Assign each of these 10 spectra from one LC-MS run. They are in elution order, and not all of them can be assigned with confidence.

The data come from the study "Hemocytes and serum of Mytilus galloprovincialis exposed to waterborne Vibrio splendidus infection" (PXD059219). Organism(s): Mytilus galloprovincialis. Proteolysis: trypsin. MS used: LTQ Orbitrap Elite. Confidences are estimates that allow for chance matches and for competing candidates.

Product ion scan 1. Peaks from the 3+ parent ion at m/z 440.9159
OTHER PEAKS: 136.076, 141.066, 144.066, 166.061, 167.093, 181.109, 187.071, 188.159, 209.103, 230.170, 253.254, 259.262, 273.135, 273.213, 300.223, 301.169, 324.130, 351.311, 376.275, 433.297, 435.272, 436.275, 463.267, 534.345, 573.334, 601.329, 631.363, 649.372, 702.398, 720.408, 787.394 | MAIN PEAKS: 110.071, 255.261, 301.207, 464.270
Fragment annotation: y1 376.275, y2 433.297, y3 534.345, y4 649.372, y5 720.408, b1 301.207, b2 464.270, b3 601.329, b3^2 301.169, b5 787.394, y4-H2O 631.363, y5-H2O 702.398, a1 273.213, a2 436.275, a3 573.334, int(HA-CO) 181.109, int(AD) 187.071, int(HA) 209.103, int(HAD) 324.130, H immonium 110.071, Y immonium 136.076, intact tag 230.170
Leading candidate: (+229.16)-AYHADTGK(+229.16)
Estimated confidence: 99%
Runners-up: none found
Precursor error: +1.5 ppm
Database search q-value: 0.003
Specificity: one end was not made by the enzyme

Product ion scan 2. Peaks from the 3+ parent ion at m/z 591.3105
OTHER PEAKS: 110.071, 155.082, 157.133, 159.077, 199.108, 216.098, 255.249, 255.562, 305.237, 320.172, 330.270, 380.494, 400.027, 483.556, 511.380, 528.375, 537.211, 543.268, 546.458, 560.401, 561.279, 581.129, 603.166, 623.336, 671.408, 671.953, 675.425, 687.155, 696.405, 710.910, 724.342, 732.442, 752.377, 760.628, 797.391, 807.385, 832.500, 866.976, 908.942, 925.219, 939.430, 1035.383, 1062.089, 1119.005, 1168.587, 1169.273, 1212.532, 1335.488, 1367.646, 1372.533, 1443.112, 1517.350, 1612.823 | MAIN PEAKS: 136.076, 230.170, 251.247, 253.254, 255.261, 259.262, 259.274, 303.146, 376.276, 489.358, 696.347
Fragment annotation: y1 376.276, y2 489.358, y3 560.401, y4 675.425, y5 732.442, b2 320.172, b5 561.279, b6 724.342, b8 939.430, b11 1212.532, b2-NH3 303.146, b5-H2O 543.268, b7-H2O 807.385, a6 696.347, Y immonium 136.076, intact tag 230.170
Leading candidate: YRPGSYTNTGDAIK(+229.16)
Estimated confidence: 99%
Runners-up: none found
Precursor error: -0.4 ppm
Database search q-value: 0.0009
Taxon: Mytilus galloprovincialis

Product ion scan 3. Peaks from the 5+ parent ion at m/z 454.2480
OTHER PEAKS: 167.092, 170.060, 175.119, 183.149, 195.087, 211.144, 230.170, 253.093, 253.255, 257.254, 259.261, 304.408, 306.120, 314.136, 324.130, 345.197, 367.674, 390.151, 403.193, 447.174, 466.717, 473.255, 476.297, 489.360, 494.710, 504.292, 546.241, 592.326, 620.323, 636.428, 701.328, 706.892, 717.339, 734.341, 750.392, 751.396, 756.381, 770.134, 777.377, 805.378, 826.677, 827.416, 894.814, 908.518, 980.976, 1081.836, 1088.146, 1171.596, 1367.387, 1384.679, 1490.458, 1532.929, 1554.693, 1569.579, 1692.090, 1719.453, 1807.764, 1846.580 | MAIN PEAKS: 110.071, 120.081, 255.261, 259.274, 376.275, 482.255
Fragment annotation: y1 376.275, y2 489.360, y3 636.428, b1 345.197, b2 482.255, b4 734.341, b4^2 367.674, b5 805.378, b5^2 403.193, b9 1171.596, int(GH-CO) 167.092, int(PI-CO) 183.149, int(GH) 195.087, int(PI) 211.144, int(HD) 253.093, int(HDA) 324.130, int(HHD) 390.151, int(GHHD) 447.174, int(PIVGH) 504.292, H immonium 110.071, F immonium 120.081, intact tag 230.170
Leading candidate: (+229.16)-DHHDAPIVGHHDAFLK(+229.16)
Estimated confidence: 99%
Runners-up: none found
Precursor error: +1.0 ppm
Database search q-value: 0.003
Specificity: one end was not made by the enzyme

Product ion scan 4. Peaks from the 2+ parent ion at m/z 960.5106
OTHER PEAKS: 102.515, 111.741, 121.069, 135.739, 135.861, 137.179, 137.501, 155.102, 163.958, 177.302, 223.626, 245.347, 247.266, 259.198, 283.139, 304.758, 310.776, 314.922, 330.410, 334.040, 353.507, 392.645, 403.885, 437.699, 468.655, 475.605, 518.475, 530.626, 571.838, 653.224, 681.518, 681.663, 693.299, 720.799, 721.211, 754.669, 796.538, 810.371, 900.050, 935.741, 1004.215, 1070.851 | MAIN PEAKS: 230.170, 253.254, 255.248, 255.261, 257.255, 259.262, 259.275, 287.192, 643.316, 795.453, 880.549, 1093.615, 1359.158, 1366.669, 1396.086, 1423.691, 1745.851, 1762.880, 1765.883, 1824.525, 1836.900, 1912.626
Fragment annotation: y6 643.316, y14 1366.669, y15 1423.691, b1 287.192, b7 795.453, b10 1093.615, y8-NH3 810.371, a1 259.198, intact tag 230.170
Leading candidate: (+229.16)-GPIGPSGIQGPSGPQGER
Estimated confidence: 75%
Runners-up: none found

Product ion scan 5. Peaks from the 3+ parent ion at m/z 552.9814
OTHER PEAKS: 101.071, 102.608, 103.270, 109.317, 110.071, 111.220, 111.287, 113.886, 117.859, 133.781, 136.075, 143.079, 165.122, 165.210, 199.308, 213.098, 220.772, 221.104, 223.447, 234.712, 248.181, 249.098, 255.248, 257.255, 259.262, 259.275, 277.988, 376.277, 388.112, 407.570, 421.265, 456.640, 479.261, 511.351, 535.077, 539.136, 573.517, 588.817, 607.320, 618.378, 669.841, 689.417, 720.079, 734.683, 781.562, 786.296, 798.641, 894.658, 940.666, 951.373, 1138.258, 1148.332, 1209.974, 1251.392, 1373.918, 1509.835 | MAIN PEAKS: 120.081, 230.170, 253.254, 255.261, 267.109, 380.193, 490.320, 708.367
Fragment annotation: y1 376.277, y2 490.320, y3 618.378, y4 689.417, b2 267.109, b3 380.193, b4 479.261, b5 607.320, b6 708.367, b2-H2O 249.098, Q immonium 101.071, H immonium 110.071, F immonium 120.081, intact tag 230.170
Leading candidate: EHLVQTLFAQNK(+229.16)
Estimated confidence: 99%
Runners-up: none found
Precursor error: +1.6 ppm
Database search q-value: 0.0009

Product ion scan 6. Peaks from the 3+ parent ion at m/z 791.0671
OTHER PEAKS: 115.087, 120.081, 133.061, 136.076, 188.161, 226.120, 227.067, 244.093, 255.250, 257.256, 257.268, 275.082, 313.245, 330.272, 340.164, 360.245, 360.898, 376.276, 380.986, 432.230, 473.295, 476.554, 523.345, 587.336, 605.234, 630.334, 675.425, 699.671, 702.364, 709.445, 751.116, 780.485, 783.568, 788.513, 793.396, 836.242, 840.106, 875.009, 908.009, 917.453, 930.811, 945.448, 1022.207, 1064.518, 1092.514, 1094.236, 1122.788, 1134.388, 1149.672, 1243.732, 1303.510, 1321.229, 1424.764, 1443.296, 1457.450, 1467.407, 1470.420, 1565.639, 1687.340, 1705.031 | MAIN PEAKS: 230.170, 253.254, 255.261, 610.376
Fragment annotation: y1 376.276, y2 523.345, y3 610.376, y4 709.445, y5 780.485, b2 244.093, b6 945.448, b7 1092.514, b2-NH3 227.067, a6 917.453, a7 1064.518, int(PQN) 340.164, int(NDK(+229.16)) 587.336, int(DNDK(+229.16)) 702.364, F immonium 120.081, intact tag 230.170
Leading candidate: DQDNDK(+229.16)FPQNC(+57.02)AVSFK(+229.16)
Estimated confidence: 99%
Runners-up: none found
Precursor error: +4.8 ppm
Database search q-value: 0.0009

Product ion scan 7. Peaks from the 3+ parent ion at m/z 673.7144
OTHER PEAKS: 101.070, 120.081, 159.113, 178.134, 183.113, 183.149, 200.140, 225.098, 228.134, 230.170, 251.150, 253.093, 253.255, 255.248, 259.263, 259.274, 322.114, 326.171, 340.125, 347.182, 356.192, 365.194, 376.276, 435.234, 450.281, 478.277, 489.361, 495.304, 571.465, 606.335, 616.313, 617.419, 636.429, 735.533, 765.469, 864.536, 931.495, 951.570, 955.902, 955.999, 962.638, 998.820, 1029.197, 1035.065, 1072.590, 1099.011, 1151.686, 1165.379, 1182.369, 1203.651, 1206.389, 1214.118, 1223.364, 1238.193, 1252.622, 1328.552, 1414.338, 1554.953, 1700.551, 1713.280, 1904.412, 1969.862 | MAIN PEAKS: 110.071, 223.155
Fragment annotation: y1 376.276, y2 489.361, y3 636.429, y4 765.469, y5 864.536, y6 951.570, y8 1203.651, b2 251.150, b3 365.194, b4 478.277, b5 606.335, b8 931.495, b3-H2O 347.182, a2 223.155, a4 450.281, int(LN-CO) 200.140, int(HS) 225.098, int(LN) 228.134, int(DH) 253.093, int(DHS-H2O) 322.114, int(PID) 326.171, int(DHS) 340.125, int(NLQ) 356.192, Q immonium 101.070, H immonium 110.071, F immonium 120.081, intact tag 230.170
Leading candidate: HLNLQPIDHSVEFLK(+229.16)
Estimated confidence: 99%
Runners-up: none found
Precursor error: +3.1 ppm
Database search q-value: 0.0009
Taxon: Mytilus galloprovincialis

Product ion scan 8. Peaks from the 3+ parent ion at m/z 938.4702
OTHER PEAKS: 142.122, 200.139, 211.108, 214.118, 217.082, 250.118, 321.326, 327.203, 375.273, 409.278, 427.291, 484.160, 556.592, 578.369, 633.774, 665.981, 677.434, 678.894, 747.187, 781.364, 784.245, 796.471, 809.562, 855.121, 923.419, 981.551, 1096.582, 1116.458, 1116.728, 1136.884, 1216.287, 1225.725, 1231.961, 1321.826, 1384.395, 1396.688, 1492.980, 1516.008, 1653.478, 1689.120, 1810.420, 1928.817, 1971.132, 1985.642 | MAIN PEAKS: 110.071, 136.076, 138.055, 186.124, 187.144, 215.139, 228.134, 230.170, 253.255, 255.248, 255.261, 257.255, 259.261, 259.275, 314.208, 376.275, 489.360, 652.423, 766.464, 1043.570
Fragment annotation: y1 376.275, y2 489.360, y3 652.423, y4 766.464, y6 1043.570, b2 215.139, b3 314.208, b4 427.291, b6 677.434, b4-H2O 409.278, a2 187.144, int(HC(+57.02)GE) 484.160, H immonium 110.071, Y immonium 136.076, intact tag 230.170
Leading candidate: TIVLLHC(+57.02)GEC(+57.02)SASENVNYNYLK(+229.16)
Estimated confidence: 90%
Runners-up: none found
Precursor error: +5.7 ppm
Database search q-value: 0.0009
Taxon: Mytilus galloprovincialis

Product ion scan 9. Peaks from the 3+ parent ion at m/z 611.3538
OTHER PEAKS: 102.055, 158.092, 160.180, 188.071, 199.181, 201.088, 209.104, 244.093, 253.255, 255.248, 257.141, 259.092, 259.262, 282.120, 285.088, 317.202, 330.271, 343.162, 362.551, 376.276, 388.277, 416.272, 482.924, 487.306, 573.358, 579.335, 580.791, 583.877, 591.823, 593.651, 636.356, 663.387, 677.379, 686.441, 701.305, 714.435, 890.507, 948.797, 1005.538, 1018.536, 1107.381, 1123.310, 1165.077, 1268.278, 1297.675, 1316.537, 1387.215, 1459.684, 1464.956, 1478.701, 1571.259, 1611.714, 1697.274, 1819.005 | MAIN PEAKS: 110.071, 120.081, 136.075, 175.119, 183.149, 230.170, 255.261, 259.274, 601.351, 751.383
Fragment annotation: y1 175.119, y5 663.387, y8 890.507, y9 1005.538, b2 487.306, b3 601.351, b4 714.435, y1-NH3 158.092, a1 330.271, a3 573.358, a4 686.441, int(DGA) 244.093, int(DGAV) 343.162, E immonium 102.055, F immonium 120.081, intact tag 230.170
Leading candidate: K(+229.16)ENLIDGAVIIFDR
Estimated confidence: 85%
Runners-up: none found
Precursor error: -0.6 ppm
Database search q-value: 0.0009
Taxon: Mytilus galloprovincialis

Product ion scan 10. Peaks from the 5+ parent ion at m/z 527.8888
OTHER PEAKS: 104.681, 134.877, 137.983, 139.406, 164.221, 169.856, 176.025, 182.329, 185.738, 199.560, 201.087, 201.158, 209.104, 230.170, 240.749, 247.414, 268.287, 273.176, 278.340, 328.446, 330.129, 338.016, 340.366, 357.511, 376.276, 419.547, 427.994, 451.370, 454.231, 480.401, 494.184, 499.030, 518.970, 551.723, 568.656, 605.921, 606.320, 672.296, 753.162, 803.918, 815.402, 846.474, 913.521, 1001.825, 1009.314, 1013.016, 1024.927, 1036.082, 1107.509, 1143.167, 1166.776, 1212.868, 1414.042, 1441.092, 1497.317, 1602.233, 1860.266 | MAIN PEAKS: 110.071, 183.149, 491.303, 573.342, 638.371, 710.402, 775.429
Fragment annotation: y1 376.276, y2 491.303, y3 638.371, y4 775.429, y5 846.474, b3 573.342, b4 710.402, int(AEE) 330.129, int(PIEN) 454.231, H immonium 110.071, intact tag 230.170
Leading candidate: (+229.16)-ELTHPIENIAAEEIAHFDK(+229.16)
Estimated confidence: 90%
Runners-up: none found
Precursor error: +0.6 ppm
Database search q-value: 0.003
Specificity: one end was not made by the enzyme